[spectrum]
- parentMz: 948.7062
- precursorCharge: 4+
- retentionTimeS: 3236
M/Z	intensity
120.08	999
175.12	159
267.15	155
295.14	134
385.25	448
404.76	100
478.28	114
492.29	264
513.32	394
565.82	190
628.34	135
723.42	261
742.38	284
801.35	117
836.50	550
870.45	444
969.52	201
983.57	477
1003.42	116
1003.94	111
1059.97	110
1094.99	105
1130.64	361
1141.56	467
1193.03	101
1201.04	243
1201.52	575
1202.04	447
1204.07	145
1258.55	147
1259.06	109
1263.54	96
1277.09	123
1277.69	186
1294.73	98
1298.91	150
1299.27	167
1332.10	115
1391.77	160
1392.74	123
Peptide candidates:
- ALGRDPLIFFFNPDALDYDSDFVGDVQNDGAPIR with a sodium ion in place of a proton (+21.982 Da) (unlocalised), probability 0.40
Peak identities: 120.08 [imm. F], 175.12 [y1], 267.15 [int FF-28], 295.14 [int FF], 385.25 [y3], 492.29 [b9(2+)], 513.32 [y5], 565.82 [b10(2+)], 628.34 [y6], 723.42 [b7], 742.38 [y7], 836.50 [b8], 870.45 [y8], 969.52 [y9], 983.57 [b9], 1094.99 [y20(2+)], 1130.64 [b10], 1141.56 [y11], 1201.04 [y22(2+)], 1277.69 [b11], 1391.77 [b12]

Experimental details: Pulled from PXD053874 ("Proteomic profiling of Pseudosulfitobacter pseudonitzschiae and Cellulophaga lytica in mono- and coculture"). Organisms in this study: Cellulophaga lytica and Pseudosulfitobacter pseudonitzschiae. Recorded for this sample: material: cells from agar colonies; medium: RMAR agar (1.2% agar). The protease here was trypsin. For these measurements the instrument was Orbitrap Exploris 480 and fragmentation was done by HCD.